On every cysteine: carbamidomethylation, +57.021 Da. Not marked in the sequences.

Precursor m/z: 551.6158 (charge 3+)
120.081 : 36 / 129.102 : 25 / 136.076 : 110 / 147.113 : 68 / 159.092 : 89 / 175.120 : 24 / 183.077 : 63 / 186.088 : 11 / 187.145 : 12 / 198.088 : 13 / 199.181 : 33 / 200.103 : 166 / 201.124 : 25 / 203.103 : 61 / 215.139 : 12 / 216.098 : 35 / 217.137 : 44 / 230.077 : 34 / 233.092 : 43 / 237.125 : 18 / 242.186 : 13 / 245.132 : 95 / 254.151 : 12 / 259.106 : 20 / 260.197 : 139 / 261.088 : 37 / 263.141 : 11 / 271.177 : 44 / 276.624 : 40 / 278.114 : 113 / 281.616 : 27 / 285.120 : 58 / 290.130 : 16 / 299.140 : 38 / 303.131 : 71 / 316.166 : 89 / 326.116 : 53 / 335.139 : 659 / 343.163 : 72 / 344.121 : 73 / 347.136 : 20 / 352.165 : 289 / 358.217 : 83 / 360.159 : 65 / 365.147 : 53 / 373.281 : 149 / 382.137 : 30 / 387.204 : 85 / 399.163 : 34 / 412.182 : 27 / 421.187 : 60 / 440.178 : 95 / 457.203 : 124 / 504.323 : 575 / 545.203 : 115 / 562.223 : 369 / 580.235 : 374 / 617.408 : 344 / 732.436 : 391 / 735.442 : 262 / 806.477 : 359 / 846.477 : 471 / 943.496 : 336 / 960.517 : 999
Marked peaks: y1 +K = 147.11, y2 +I = 260.20, y3 +L = 373.28, y3^2 = 187.15, y4 +M = 504.32, y5 +I = 617.41, y6 +D = 732.44, y7 +N = 846.48, y8 +N = 960.52, b2 +YN = 278.11, b3 +S = 365.15, b5 +NT = 580.24, y1-H2O = 129.10, y2-H2O = 242.19, y8-NH3 = 943.50, b2-NH3 = 261.09, b3-H2O = 347.14, b5-H2O = 562.22, internal-NT-H2O = 198.09, internal-TL = 215.14, internal-NT = 216.10, internal-IM-CO = 217.14, internal-ND = 230.08, internal-IM = 245.13, internal-SNT-H2O = 285.12, internal-SNT = 303.13, internal-NDI = 343.16, internal-NND = 344.12, internal-IML = 358.22, internal-DIM = 360.16, internal-LNND = 457.20, immonium Y = 136.08
Peptide call: YNSNTLNNDIMLIK 99%
Mods: none
Chemical formula: C71H117N19O24S
Theoretical neutral mass: 1651.8240 Da
Matched intensity: 65%
Bonds covered: 11 of 13
Protein: Serine protease 1 (PRSS1, P00760)
Neutral mass: 1651.826 Da
Cleavage: one end was not made by the enzyme
Order taken from the database: Y1-N2, N4-T5

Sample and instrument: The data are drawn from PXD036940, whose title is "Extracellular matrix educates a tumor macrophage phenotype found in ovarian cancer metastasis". The biological source of the sample is Homo sapiens. The peptides result from digestion with trypsin. MS instrument: Q Exactive.